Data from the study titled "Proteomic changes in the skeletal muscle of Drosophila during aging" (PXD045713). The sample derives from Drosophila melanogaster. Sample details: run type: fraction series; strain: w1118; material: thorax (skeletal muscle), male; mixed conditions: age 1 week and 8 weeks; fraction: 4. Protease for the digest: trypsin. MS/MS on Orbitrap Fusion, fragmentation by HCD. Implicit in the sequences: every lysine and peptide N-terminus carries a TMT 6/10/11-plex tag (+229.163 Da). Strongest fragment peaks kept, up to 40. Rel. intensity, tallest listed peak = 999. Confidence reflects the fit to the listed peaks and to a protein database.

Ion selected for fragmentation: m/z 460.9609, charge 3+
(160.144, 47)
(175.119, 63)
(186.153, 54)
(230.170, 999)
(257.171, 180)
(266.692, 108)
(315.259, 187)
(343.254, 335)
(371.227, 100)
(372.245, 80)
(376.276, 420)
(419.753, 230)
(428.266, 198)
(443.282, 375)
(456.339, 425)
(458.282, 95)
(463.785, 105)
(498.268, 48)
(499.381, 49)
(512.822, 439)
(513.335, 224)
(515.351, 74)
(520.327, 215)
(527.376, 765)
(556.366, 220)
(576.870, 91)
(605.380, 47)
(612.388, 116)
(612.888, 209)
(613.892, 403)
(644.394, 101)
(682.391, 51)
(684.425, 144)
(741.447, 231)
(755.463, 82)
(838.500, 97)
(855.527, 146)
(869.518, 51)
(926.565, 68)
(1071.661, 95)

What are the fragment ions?
230.170 -> tag ion; 376.276 -> y1; 443.282 -> b3; 513.335 -> y2; 556.366 -> b4; 257.171 -> y2^2+; 684.425 -> b5; 755.463 -> b6; 372.245 -> b2

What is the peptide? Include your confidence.
AAAIQAIHK [near certain, 99%]

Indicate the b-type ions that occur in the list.
b2, b3, b4, b5 and b6.

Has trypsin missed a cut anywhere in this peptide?
No missed sites.